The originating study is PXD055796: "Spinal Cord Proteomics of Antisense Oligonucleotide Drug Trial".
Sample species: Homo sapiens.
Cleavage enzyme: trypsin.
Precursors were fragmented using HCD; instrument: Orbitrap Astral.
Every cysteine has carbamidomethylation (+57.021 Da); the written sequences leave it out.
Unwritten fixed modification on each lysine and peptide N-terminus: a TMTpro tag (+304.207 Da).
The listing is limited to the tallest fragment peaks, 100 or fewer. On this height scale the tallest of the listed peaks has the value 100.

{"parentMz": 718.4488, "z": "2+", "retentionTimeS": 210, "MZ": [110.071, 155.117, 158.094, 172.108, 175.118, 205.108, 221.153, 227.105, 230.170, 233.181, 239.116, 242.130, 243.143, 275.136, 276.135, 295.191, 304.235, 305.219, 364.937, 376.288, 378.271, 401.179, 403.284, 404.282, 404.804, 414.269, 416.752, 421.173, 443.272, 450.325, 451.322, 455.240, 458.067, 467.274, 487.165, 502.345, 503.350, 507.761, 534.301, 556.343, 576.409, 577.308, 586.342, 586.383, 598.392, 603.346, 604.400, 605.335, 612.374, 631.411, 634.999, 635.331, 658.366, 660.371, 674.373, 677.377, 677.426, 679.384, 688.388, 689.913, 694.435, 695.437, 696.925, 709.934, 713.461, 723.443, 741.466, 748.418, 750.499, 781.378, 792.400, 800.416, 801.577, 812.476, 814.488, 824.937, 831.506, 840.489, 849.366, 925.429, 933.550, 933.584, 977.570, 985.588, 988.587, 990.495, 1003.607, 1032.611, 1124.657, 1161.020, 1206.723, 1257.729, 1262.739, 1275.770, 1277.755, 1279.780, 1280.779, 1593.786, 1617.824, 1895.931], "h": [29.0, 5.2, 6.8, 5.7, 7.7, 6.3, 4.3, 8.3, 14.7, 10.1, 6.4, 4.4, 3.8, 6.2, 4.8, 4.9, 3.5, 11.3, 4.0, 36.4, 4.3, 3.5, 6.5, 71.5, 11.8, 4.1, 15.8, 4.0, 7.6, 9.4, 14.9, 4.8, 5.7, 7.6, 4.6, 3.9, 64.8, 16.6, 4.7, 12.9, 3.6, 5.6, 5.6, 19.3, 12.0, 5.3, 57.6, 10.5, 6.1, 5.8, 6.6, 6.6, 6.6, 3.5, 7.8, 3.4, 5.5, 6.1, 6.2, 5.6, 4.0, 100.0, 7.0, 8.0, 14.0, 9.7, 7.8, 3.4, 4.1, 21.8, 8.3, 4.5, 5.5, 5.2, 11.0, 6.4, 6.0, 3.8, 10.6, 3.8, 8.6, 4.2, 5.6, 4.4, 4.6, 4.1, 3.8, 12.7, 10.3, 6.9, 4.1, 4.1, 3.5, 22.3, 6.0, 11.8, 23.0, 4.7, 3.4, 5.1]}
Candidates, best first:
  VVTHPFK - 99%
Formula: C56[13C]14H112N12[15N]4O15 | Calculated monoisotopic mass: 1434.8844 Da | Precursor error: -1.0 ppm | Bond coverage: 6 of 6 | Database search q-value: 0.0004 | Species: Homo sapiens | Precursor neutral mass: 1434.883 Da | Residues whose order the peaks leave open: none
Fragment matches:
- y3+, 695.44
- b1+, 404.28
- b2+, 503.35
- b3+, 604.40
- a1+, 376.29
- Imm-H, 110.07
- b3-H2O+, 586.38
- y4++, 416.75
- y1+, 451.32
- a4+, 713.46
- y6+, 1032.61
- y2+, 598.39
- y4-H2O+, 814.49
- b4-H2O+, 723.44
- y5+, 933.55
- prec-NH3++, 709.93
- b4+, 741.47
- y5++, 467.27
- internal-TH, 239.12
- y3-H2O+, 677.43
- b6+, 985.59
- a3+, 576.41